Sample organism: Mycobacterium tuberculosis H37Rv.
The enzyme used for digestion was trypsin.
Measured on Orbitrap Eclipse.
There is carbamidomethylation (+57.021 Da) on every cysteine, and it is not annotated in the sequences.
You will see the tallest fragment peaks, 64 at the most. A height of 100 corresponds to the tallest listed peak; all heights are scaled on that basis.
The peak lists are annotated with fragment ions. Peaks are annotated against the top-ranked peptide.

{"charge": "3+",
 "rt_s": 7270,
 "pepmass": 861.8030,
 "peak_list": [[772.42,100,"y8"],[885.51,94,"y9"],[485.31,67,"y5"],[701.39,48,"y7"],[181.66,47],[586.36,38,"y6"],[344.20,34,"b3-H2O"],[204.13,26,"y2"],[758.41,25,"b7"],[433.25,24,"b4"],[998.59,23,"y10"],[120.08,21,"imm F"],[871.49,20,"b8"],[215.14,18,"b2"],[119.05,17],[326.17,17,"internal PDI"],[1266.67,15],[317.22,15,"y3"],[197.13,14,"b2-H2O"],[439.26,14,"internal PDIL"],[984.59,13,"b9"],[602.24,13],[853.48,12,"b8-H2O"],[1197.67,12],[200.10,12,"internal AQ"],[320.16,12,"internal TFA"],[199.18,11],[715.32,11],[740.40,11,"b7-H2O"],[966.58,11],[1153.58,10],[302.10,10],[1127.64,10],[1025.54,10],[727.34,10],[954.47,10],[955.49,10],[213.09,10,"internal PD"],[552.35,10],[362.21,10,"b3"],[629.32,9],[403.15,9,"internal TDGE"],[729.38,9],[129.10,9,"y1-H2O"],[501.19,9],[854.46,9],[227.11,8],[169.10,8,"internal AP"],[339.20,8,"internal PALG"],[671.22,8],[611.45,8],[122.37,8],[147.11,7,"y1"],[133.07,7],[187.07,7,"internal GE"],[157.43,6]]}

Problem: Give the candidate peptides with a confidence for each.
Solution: LTFAPDILLTDGEAQLLADTPALGK [99%]

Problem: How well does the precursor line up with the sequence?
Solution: Against the calculated m/z of 861.8021, the error is +1.1 ppm.

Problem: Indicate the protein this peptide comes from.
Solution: Cholesterol ring-cleaving hydrolase IpdB subunit (ipdB, P9WPV9), residues 40 to 64.

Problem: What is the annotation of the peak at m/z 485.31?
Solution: The ion y5 accounts for m/z 485.31: the last 5 residues (PALGK), charge 1+.